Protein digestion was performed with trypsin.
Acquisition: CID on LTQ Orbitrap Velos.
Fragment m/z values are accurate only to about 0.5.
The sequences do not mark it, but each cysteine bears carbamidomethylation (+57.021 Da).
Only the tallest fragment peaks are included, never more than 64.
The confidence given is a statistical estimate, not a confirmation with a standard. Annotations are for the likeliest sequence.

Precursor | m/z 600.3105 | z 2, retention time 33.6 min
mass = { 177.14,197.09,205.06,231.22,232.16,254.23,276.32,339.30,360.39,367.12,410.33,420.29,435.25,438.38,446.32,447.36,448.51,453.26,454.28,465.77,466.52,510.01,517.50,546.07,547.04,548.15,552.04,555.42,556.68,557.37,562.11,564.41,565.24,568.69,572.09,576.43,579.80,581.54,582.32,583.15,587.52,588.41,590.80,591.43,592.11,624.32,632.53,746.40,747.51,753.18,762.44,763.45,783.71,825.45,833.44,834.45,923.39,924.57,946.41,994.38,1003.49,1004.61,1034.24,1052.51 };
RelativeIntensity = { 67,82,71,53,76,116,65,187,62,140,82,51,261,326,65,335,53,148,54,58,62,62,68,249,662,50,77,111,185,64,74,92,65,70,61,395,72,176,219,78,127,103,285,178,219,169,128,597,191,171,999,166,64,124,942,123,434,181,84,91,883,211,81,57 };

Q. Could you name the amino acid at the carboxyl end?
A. Arginine (R)

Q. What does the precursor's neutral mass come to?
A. 1198.606 Da, obtained as 2 × (m/z − 1.00728).

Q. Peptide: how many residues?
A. 11 residues.

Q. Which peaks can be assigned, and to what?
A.
b2: 197.09
y2: 232.16
b3: 254.23
a4: 339.30
y3: 360.39
b4: 367.12
a5: 410.33
b5-H2O: 420.29
b5: 438.38
y4: 447.36
y4 isotope: 448.51
y10++: 552.04
y5: 576.43
p-H2O++: 591.43
b6: 624.32
y6: 762.44
y6 isotope: 763.45
y7: 833.44
y7 isotope: 834.45
y8: 946.41
y9: 1003.49
y9 isotope: 1004.61

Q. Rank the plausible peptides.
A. PVGLAWESQGR
Reliability: very strong

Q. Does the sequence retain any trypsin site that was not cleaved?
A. Zero.

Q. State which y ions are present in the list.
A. y2, y3, y4, y5, y6, y7, y8, y9 and y10.

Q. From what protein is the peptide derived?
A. Pyrroloquinoline quinone-dependent pyranose dehydrogenase beta-propeller domain-containing protein (HYQ45_006088, A0A8I3AT03), residues 398 to 408 (other genes whose proteins hold it: 4).